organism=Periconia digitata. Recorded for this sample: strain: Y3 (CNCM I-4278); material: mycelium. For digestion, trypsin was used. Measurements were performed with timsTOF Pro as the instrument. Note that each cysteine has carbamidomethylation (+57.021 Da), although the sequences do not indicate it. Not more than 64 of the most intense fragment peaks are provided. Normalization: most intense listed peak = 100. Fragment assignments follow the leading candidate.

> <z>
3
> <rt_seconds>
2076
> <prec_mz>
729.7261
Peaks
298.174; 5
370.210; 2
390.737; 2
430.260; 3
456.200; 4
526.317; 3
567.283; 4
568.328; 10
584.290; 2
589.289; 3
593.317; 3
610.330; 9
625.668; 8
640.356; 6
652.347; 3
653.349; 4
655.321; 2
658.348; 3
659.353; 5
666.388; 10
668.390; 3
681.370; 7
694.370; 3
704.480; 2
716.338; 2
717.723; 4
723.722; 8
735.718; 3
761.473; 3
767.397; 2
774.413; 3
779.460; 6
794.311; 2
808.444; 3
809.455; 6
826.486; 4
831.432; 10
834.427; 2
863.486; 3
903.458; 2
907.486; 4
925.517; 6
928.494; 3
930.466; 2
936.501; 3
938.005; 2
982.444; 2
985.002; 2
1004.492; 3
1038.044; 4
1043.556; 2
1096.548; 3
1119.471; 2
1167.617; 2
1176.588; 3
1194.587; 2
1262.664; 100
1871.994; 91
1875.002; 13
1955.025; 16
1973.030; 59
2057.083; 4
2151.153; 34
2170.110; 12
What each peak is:
y12: 1262.664
y17: 1871.994
y18: 1973.030
y18-H2O: 1955.025
y6: 666.388
y15++: 831.432
internal PINWV: 610.330
precursor-H2O+++: 723.722
y13++: 681.370
b6: 640.356
y7: 779.460
b8: 925.517
b3-H2O: 298.174
b8-H2O: 907.486
y19-NH3: 2057.083
y14++: 774.413
y4: 430.260
b5: 526.317
y17++: 936.501
b7-H2O: 808.444
y18+++: 658.348
y7-H2O: 761.473
b11-H2O: 1176.588
b11: 1194.587
Candidate: ITTPINWVPGDDVIVHPSVK, highly likely, 90%
Calculated monoisotopic mass: 2186.1736 Da | Intensity explained: 67% | Protein match: Thioredoxin domain-containing protein (PDIGIT_LOCUS8999, A0A9W4UGS5) | Precursor neutral mass: 2186.156 Da | Order taken from the database: I1-T2, P4-I5, P9-D11, D12-V13, V15-H16, P17-K20